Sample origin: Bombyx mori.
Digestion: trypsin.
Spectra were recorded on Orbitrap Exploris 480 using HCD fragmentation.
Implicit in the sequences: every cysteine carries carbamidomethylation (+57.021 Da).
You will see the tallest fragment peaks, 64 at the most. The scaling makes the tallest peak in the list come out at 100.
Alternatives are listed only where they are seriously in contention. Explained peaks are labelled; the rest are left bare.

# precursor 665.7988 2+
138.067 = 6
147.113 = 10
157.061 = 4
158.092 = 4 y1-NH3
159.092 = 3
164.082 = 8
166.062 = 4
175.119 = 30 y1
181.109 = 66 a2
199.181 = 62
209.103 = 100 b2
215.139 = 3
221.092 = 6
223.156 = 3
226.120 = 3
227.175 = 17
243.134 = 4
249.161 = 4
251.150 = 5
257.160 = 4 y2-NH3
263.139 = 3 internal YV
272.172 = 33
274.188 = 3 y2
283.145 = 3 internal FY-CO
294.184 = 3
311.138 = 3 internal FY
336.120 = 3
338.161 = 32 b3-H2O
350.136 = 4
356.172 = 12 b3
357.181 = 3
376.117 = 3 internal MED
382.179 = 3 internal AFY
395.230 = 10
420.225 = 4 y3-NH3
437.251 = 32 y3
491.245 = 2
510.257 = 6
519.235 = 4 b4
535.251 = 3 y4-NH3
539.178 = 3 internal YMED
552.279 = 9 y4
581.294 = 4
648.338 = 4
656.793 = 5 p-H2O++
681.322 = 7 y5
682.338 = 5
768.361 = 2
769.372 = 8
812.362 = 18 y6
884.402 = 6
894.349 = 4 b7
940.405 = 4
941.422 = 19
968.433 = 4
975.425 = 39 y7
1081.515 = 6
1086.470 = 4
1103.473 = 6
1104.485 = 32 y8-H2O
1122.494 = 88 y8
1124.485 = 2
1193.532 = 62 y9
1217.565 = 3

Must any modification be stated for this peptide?
No modification to report.

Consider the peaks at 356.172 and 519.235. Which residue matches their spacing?
The gap equals 163.063 and corresponds to tyrosine (Y), which has a residue mass of 163.063.

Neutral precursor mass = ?
M = (m/z − 1.00728) × 2 = 1329.583 Da.

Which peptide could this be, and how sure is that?
HAFYMEDYVR, probability 99%
Probable second peptide in the scan: IIYGDSTADTFK/2 at m/z 665.83, with 147.113 -> y1, 227.175 -> b2, 294.184 -> y2, 395.230 -> y3, 510.257 -> y4, 581.294 -> y5, 682.338 -> y6, 769.372 -> y7, 884.402 -> y8, 941.422 -> y9, 1217.565 -> y11